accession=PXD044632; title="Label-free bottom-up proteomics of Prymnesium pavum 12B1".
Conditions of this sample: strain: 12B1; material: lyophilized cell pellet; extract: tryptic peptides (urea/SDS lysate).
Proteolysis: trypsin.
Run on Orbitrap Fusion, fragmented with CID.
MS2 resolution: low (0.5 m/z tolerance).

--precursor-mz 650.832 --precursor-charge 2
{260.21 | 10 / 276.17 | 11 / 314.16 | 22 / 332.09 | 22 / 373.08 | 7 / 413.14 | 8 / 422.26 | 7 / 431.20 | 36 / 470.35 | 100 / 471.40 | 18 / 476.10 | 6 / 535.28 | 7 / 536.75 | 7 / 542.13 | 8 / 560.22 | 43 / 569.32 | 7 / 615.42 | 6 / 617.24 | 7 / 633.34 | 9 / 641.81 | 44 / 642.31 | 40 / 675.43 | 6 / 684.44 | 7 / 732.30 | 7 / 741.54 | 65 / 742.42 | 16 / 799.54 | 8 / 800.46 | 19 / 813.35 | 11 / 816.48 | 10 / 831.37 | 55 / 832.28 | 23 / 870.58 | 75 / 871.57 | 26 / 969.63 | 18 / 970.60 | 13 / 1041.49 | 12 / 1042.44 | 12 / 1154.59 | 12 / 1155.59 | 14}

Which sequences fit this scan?
1) DSEVEGDVPILK (confidence 0.99)

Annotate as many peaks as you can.
470.35 y4, 870.58 y8, 741.54 y7, 831.37 b8, 641.81 p-H2O 2+, 560.22 b5, 431.20 b4, 871.57 y8 isotope, 832.28 b8 isotope, 332.09 b3, 314.16 b3-H2O, 969.63 y9, 471.40 y4 isotope, 742.42 y7 isotope, 970.60 y9 isotope, 1154.59 b11, 1041.49 b10, 813.35 b8-H2O, 260.21 y2, 413.14 b4-H2O, 542.13 b5-H2O, 569.32 y5, 684.44 y6, 617.24 b6, 732.30 b7